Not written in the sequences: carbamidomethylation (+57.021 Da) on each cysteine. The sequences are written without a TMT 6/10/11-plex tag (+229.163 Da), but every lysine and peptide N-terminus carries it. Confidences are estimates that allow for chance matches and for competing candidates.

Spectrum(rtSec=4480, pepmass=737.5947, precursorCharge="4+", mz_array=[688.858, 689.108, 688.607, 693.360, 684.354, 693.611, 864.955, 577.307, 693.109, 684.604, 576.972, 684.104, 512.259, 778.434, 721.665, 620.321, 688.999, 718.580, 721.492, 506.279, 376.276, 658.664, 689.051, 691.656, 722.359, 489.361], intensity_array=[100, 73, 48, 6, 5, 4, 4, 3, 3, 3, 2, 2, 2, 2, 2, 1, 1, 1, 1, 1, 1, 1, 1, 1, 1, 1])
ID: EIFS(ph)HS(ph)EPDEKHDCEIK (confidence 90%)
Precursor error: +0.6 ppm
Bond coverage: 5 of 16
Protein match: RecQ mediated genome instability protein 1 OB-fold domain-containing protein (PF3D7_1015400, Q8IJP1)
Protein positions: 107-123
Organism: Plasmodium falciparum
Measured neutral mass: 2946.350 Da
Residues whose order the peaks leave open: E1-E7, P8-D9, E10-D13, C14-E15
Assigned peaks: 376.276 = y1, 489.361 = y2, 778.434 = y4, 506.279 = y8(3+), 864.955 = y10(2+), 576.972 = y10(3+), 577.307 = y10(3+) M+1

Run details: Origin (species): Plasmodium falciparum 3D7. Experimental condition: strain: 3D7 DiCre PP7-HA:loxP; material: schizonts (saponin-lysed parasite pellet); medium: RPMI 1640 with Albumax II in human erythrocytes; extract: SMOAC phosphopeptide enrichment, basic reversed-phase fractionation; tmt channels: vehicle (DMSO) vs rapamycin-induced PP7 disruption, 5 each; fraction: fraction 4. Proteolysis was carried out with trypsin. Which instrument and fragmentation? Orbitrap Eclipse and CID.